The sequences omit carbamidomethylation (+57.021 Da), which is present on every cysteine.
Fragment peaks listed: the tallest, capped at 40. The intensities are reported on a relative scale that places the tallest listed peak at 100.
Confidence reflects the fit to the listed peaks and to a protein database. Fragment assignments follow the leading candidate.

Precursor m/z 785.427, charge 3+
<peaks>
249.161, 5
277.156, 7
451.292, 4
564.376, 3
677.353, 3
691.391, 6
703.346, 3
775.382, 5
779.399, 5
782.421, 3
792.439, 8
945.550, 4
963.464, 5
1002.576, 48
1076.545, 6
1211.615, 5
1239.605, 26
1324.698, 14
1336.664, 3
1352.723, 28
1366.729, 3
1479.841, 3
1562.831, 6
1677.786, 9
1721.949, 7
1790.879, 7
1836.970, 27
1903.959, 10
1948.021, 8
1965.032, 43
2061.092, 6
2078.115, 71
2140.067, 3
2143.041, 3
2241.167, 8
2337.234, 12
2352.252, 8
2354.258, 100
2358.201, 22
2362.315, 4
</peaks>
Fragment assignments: [(691.391, "y6"), (792.439, "y7 +T"), (1002.576, "y9 +PL"), (1479.841, "y13"), (1721.949, "y15 +NQ"), (1836.970, "y16 +D"), (1965.032, "y17 +Q"), (2078.115, "y18 +L"), (2241.167, "y19 +Y"), (277.156, "b2 +LY"), (1239.605, "b10"), (1562.831, "b13 +IPL"), (1948.021, "y17-NH3"), (2061.092, "y18-NH3"), (249.161, "a2"), (1211.615, "a10"), (2354.258, "parent")]
ID: LYLQDNQINHIPLTAFANLR
ID confidence: 99%
Molecular formula: C107H168N30O30
Matched intensity: 70%
Cleavages seen: 10 of 19
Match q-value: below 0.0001
Protein match: Leucine-rich repeat transmembrane protein FLRT2 (Flrt2, Q8BLU0)
Position in protein: 257-276
Organism: Mus musculus

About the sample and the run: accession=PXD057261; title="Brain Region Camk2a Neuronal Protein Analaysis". Organism(s): Mus musculus. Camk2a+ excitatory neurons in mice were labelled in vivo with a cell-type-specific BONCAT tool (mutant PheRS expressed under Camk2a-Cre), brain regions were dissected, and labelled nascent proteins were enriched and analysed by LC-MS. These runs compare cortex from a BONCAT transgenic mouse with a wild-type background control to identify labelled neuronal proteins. The sample: extract: BONCAT-labelled protein enrichment (DBCO beads). Digestion protease: trypsin. For these measurements the instrument was timsTOF Pro.